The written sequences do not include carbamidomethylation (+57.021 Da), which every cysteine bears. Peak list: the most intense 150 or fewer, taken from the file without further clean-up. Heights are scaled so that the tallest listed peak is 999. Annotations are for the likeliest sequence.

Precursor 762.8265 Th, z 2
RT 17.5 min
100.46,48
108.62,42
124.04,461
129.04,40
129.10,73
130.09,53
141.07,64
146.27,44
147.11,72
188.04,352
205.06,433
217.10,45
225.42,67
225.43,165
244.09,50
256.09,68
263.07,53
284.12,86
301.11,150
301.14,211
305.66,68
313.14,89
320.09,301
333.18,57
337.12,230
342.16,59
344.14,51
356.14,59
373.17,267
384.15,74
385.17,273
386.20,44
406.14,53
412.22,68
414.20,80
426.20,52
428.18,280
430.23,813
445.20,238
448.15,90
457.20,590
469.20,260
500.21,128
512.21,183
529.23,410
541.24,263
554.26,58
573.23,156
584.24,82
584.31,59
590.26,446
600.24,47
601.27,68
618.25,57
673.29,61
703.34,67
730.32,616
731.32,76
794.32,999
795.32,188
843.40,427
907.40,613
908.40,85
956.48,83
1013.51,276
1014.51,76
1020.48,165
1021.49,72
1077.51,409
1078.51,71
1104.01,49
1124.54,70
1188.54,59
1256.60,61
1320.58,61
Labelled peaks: 147.11 [y1 +K], 333.18 [y3 +GE], 430.23 [y4 +P], 590.26 [y5 +C], 794.32 [y7 +GM[+15.9949]], 907.40 [y8 +L], 1020.48 [y9 +L], 1077.51 [y10 +G], 1320.58 [y12 +DQ], 205.06 [b2 +GM[+15.9949]], 320.09 [b3 +D], 448.15 [b4 +Q], 618.25 [b6 +GL], 129.10 [y1-H2O], 130.09 [y1-NH3], 412.22 [y4-H2O], 573.23 [y5-NH3], 673.29 [y6-CH4SO], 730.32 [y7-CH4SO], 843.40 [y8-CH4SO], 445.20 [y8-H2O(2+)], 956.48 [y9-CH4SO], 1013.51 [y10-CH4SO], 1188.54 [y11-NH3], 141.07 [b2-CH4SO], 256.09 [b3-CH4SO], 384.15 [b4-CH4SO], 554.26 [b6-CH4SO], 600.24 [b6-H2O], 244.09 [int. DQ], 263.07 [int. M[+15.9949]D], 284.12 [int. PGE], 301.11 [int. DQG], 414.20 [int. DQGL], 731.32 [y7-CH4SO isotope], 795.32 [y7 isotope], 908.40 [y8 isotope], 1014.51 [y10-CH4SO isotope], 1021.49 [y9 isotope], 1078.51 [y10 isotope]
Plausible peptides:
- GM[+15.9949]DQGLLGM[+15.9949]CPGEK (prob. 0.99)
PTMs: oxidation on M2 and oxidation on M9
Matched intensity: 60%
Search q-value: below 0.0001
From protein: Peptidyl-prolyl cis-trans isomerase FKBP10 (Fkbp10, Q61576)
Organism: Mus musculus
Observed mass: 1523.638 Da

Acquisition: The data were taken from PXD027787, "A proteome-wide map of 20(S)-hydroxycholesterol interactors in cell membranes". The biological source of the sample is Mus musculus. Sample details: strain: NIH3T3; material: cell lysate; extract: biotinylated 20(S)-hydroxycholesterol probe pulldown. The digestion used trypsin. The method of fragmentation was HCD.